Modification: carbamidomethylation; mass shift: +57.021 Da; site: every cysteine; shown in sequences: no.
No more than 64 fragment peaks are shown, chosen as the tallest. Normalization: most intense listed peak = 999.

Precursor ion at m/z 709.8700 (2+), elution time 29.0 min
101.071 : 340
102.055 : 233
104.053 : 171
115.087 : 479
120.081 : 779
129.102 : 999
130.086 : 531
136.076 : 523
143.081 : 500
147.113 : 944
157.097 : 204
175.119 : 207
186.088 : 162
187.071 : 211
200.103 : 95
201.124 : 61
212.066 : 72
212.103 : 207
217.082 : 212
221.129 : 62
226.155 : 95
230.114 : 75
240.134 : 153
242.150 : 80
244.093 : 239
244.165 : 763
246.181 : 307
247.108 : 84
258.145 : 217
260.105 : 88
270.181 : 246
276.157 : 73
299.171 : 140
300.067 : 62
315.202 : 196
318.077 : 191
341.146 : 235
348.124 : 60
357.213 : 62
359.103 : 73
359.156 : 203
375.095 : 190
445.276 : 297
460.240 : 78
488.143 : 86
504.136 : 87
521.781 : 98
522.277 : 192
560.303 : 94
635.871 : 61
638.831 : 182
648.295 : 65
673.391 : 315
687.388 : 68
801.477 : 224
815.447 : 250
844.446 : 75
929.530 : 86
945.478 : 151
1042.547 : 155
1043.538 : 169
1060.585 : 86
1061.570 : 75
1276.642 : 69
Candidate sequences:
1) (carb)-VSEMQKLDAQVK - 99%
Chemical formula: C59H103N17O21S
Precursor mass error: +1.4 ppm
Intensity explained: 54%
Neutral mass: 1417.725 Da
Fragment ions:
imm. Q: 101.071
imm. E: 102.055
imm. M: 104.053
a1: 115.087
y1-H2O: 129.102
y1-NH3: 130.086
b1: 143.081
y1: 147.113
int. DA: 187.071
int. AQ: 200.103
b2-H2O: 212.103
int. SE: 217.082
b2: 230.114
y2: 246.181
int. MQ: 260.105
int. AQV: 299.171
b3-H2O: 341.146
int. SEM: 348.124
y3-NH3: 357.213
b3: 359.156
y4: 445.276
y9-NH3 2+: 522.277
y5: 560.303
y11 2+: 638.831
y6: 673.391
y7: 801.477
y9: 1060.585

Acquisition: The sample was taken from Homo sapiens. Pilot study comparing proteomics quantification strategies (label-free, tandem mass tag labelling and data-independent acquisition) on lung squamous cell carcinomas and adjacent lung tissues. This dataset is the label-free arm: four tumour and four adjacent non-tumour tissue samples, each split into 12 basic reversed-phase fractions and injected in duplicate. Recorded for this sample: material: lung tissue; clinical group: lung squamous cell carcinoma tumor; method: label-free LC-MS/MS, Q Exactive, basic reversed-phase fractionation; fraction: bRPLC fraction 08. Proteins were cut into peptides with trypsin. Which fragmentation method? HCD.